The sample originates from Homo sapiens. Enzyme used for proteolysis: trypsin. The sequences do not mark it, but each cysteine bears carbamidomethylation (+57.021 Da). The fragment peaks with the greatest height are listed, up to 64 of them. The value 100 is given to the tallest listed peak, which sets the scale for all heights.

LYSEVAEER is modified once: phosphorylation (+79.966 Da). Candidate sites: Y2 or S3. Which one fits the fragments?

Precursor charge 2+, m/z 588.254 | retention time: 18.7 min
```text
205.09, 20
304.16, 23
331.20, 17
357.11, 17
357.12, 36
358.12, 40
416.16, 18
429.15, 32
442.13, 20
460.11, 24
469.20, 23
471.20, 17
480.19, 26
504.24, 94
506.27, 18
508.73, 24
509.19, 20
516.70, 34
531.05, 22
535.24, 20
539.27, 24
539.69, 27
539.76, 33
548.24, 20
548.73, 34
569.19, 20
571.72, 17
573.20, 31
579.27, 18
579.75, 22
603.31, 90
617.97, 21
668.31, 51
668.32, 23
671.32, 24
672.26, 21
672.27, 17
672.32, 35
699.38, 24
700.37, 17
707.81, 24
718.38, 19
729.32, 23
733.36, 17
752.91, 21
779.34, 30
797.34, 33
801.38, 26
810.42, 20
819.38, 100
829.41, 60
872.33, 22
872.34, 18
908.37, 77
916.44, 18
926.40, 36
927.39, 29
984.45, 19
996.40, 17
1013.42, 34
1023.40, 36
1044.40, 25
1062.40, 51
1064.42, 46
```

A modification at Y2 accounts for b2 at 357.12 and y7 at 819.38, whereas one at S3 does not. The site is Y2: LY(ph)SEVAEER.

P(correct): 0.99
Labelled peaks: y2 304.16 | y4 504.24 | y5 603.31 | y7 819.38 | y8 1062.40 | b2 357.12 | b4 573.20 | b5 672.26 | b7 872.34 | y7-H2O 801.38 | y8-H2O 1044.40 | a3 416.16 | prec-H3PO4²⁺ 539.27 | int Y(ph)SE 460.11